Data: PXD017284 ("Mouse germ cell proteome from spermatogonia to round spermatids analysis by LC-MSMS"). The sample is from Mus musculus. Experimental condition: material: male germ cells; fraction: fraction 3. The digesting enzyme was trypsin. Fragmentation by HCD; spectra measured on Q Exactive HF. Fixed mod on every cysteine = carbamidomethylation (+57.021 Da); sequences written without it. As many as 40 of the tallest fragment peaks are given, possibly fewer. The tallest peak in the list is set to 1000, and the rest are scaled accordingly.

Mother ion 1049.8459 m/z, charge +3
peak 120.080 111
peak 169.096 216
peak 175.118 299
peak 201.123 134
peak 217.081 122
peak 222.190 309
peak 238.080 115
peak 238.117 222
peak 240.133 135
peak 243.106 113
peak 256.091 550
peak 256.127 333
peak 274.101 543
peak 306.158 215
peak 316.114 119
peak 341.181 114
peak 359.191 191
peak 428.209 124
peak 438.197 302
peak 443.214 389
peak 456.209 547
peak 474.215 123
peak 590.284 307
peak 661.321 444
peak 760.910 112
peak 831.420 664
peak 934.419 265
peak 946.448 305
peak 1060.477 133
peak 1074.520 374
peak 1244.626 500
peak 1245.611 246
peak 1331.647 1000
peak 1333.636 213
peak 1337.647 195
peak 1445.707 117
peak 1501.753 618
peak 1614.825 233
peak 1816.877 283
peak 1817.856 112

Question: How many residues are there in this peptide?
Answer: 31 residues long.

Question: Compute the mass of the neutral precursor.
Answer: Neutral mass: 3146.516 Da; formula: (m/z − 1.00728) × 3.

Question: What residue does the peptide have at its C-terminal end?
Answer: Residue: arginine (R).

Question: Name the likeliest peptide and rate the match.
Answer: EGSLSPASVSSDTLSDLGISGLQDGLAFHMR
Assignment confidence: 99%

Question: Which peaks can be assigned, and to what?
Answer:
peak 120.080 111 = Imm-F
peak 169.096 216 = int(PA)
peak 175.118 299 = y1
peak 201.123 134 = int(SL)
peak 217.081 122 = int(DT)
peak 222.190 309 = unassigned
peak 238.080 115 = unassigned
peak 238.117 222 = int(SPA-H2O)
peak 240.133 135 = unassigned
peak 243.106 113 = unassigned
peak 256.091 550 = b3-H2O
peak 256.127 333 = int(SPA)
peak 274.101 543 = b3
peak 306.158 215 = y2
peak 316.114 119 = unassigned
peak 341.181 114 = unassigned
peak 359.191 191 = unassigned
peak 428.209 124 = unassigned
peak 438.197 302 = unassigned
peak 443.214 389 = y3
peak 456.209 547 = b5-H2O
peak 474.215 123 = b5
peak 590.284 307 = y4
peak 661.321 444 = y5
peak 760.910 112 = unassigned
peak 831.420 664 = y7
peak 934.419 265 = unassigned
peak 946.448 305 = y8
peak 1060.477 133 = unassigned
peak 1074.520 374 = y9
peak 1244.626 500 = y11
peak 1245.611 246 = unassigned
peak 1331.647 1000 = b14
peak 1333.636 213 = unassigned
peak 1337.647 195 = y26^2
peak 1445.707 117 = unassigned
peak 1501.753 618 = y14
peak 1614.825 233 = y15
peak 1816.877 283 = b19
peak 1817.856 112 = unassigned

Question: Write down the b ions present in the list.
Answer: b3, b5, b14 and b19.

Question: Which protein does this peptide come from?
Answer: Acetyl-CoA carboxylase 1 (Acaca, Q5SWU9), residues 45 to 75.